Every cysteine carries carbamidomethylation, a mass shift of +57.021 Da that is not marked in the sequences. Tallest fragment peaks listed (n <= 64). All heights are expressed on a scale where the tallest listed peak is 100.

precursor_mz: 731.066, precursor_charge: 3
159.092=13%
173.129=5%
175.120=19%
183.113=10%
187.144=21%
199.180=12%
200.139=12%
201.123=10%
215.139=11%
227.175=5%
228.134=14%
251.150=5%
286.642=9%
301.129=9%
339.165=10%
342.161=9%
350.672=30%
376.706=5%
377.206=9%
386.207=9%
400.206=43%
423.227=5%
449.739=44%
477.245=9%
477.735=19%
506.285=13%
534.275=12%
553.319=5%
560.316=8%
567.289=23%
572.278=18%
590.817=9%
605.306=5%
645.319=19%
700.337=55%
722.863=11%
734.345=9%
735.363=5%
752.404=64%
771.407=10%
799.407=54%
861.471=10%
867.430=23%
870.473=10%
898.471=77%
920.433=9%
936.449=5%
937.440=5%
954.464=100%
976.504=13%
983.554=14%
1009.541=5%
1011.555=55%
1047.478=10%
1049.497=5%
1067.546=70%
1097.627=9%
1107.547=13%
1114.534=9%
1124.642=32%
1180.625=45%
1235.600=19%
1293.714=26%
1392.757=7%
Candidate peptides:
* TRDAQQVVILISDGKYTQR 99%
Mods: none | Monoisotopic mass: 2190.1757 Da | Share of listed intensity explained: 77% | Observed mass: 2190.176 Da | Stretches of unproven order: T1-Q5, G14-K15, Y16-Q18
Marked peaks:
  175.120 y1
  567.289 y4
  752.404 y6
  376.706 y6++
  867.430 y7
  954.464 y8
  477.735 y8++
  1067.546 y9
  534.275 y9++
  1180.625 y10
  590.817 y10++
  1293.714 y11
  572.278 b5
  286.642 b5++
  700.337 b6
  350.672 b6++
  799.407 b7
  400.206 b7++
  898.471 b8
  449.739 b8++
  1011.555 b9
  506.285 b9++
  1124.642 b10
  936.449 y8-H2O
  937.440 y8-NH3
  342.161 b6-NH3++
  771.407 a7
  870.473 a8
  173.129 internal IS-CO
  183.113 internal IS-H2O
  199.180 internal IL-CO
  200.139 internal QV-CO
  201.123 internal IS
  227.175 internal IL
  228.134 internal QV
Likely also present: YHASILTNNEEWEQACVK (3+, m/z 731.34): b2 301.129, y4 477.245, y5 605.306, y6 734.345, y7 920.433

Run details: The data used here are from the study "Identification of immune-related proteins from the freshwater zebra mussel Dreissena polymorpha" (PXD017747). The sample is from Dreissena polymorpha. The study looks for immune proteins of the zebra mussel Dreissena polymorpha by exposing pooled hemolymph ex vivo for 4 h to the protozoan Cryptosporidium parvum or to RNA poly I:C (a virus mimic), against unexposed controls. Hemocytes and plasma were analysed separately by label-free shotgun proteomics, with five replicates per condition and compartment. The proteins were cleaved with trypsin. Instrument | Q Exactive HF.